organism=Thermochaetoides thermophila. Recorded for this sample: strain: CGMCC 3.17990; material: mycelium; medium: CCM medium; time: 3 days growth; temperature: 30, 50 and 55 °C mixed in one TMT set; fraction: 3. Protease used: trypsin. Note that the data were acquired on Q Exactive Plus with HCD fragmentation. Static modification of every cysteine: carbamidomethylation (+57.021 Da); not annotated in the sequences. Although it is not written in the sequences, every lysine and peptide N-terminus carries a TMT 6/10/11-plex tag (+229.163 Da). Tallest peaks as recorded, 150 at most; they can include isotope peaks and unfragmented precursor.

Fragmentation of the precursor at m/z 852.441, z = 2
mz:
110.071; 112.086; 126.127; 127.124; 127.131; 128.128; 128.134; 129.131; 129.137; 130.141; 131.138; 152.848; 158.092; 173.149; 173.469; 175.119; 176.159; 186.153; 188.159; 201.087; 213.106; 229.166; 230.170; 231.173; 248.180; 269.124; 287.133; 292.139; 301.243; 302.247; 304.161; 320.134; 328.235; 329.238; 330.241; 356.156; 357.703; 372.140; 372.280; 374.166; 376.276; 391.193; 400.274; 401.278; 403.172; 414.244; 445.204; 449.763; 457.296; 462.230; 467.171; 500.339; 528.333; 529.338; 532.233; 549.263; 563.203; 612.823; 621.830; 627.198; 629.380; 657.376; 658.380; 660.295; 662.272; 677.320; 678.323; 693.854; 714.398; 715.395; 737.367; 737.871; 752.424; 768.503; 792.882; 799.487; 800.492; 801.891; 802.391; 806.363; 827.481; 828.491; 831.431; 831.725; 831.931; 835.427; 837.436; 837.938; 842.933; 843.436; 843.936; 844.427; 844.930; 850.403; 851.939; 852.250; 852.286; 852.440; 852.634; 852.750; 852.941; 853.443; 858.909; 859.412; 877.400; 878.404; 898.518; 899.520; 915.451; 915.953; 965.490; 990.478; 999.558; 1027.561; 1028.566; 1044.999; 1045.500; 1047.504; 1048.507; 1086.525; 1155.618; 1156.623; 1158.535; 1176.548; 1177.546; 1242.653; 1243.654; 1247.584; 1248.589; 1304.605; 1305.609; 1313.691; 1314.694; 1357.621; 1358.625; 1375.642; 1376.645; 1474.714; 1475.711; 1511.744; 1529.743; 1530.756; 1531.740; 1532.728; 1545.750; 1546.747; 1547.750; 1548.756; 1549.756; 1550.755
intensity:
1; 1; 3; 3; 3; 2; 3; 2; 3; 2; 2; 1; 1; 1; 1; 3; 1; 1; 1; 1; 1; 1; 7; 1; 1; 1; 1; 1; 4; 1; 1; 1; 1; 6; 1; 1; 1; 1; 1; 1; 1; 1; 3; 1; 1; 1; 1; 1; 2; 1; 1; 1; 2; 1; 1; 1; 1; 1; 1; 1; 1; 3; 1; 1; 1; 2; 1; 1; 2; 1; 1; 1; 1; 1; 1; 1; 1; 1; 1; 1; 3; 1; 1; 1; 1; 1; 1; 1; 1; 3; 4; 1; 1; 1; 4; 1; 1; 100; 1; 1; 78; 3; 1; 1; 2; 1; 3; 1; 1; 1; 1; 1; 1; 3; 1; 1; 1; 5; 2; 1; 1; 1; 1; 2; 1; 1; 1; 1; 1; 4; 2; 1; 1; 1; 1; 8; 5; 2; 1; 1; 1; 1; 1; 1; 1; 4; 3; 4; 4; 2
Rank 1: VAGAEGLAEQSASER
Estimated confidence: 0.99
Modified residues: only the fixed ones
Molecular formula: C67[13C]4H119N20[15N]O27
Intensity explained: 85%
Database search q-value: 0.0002
Source protein: Coronin (CTHT_0070970, G0SFI7)
Order not fixed by the main ion series: none
Fragment annotation: 112.086 immonium R-NH3; 126.127 tag reporter; 127.124 tag reporter; 127.131 tag reporter; 128.128 tag reporter; 128.134 tag reporter; 129.131 tag reporter; 129.137 tag reporter; 130.141 tag reporter; 131.138 tag reporter; 158.092 y1-NH3; 175.119 y1; 201.087 AE internal; 230.170 tag ion; 231.173 tag ion isotope; 287.133 y2-NH3; 301.243 a1; 302.247 a1 isotope; 304.161 y2; 329.238 b1; 330.241 b1 isotope; 372.280 a2; 374.166 y3-NH3; 391.193 y3; 400.274 b2; 401.278 b2 isotope; 445.204 y4-NH3; 457.296 b3; 462.230 y4; 500.339 a4; 528.333 b4; 529.338 b4 isotope; 532.233 y5-NH3; 549.263 y5; 629.380 a5; 657.376 b5; 658.380 b5 isotope; 660.295 y6-NH3; 677.320 y6; 678.323 y6 isotope; 714.398 b6; 715.395 b6 isotope; 799.487 a7; 800.492 a7 isotope; 806.363 y7; 827.481 b7; 828.491 b7 isotope; 843.436 precursor-H2O^2+; 843.936 precursor-H2O^2+ isotope; 852.440 precursor^2+; 852.941 precursor^2+ isotope; 853.443 precursor^2+ 2nd isotope; 877.400 y8; 878.404 y8 isotope; 898.518 b8; 899.520 b8 isotope; 990.478 y9; 1027.561 b9; 1028.566 b9 isotope; 1047.504 y10; 1048.507 y10 isotope; 1155.618 b10; 1156.623 b10 isotope; 1158.535 y11-H2O; 1176.548 y11; 1177.546 y11 isotope; 1242.653 b11; 1243.654 b11 isotope; 1247.584 y12; 1248.589 y12 isotope; 1304.605 y13; 1305.609 y13 isotope; 1313.691 b12; 1314.694 b12 isotope; 1357.621 y14-H2O; 1358.625 y14-H2O isotope; 1375.642 y14; 1376.645 y14 isotope; 1511.744 b14-H2O